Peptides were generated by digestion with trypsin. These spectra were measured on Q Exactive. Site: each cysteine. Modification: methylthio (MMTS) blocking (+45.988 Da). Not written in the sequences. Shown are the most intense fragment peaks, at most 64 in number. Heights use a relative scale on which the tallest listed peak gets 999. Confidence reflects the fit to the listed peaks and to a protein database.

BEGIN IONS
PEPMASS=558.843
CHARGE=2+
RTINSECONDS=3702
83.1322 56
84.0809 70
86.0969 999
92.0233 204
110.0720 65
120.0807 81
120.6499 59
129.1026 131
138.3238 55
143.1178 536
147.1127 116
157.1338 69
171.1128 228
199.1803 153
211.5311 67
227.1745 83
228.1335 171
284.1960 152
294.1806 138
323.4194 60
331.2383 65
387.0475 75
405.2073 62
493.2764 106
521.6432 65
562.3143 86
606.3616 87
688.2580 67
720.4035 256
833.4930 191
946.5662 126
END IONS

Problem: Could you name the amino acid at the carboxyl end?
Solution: Lysine, written K.

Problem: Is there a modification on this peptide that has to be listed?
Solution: Modifications to report: none.

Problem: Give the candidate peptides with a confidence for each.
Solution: GILLNLAQFK
Assignment confidence: firm, 99%

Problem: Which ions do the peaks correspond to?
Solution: 84.08 Imm-K-NH3 | 86.10 Imm-L/I | 120.08 Imm-F | 129.10 y1-H2O | 143.12 a2 | 147.11 y1 | 171.11 b2 | 199.18 int IL-CO | 227.17 int IL | 228.13 int LN | 284.20 b3 | 294.18 y2 | 493.28 y4 | 606.36 y5 | 720.40 y6 | 833.49 y7 | 946.57 y8

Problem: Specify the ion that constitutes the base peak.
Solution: Ion Imm-L/I is the peak at m/z 86.0969: the immonium ion of leucine or isoleucine.

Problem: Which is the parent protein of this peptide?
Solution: RNA polymerase II transcriptional coactivator-like isoform X2 (LOC103515200, A0A1S3DCS7), residues 89 to 98.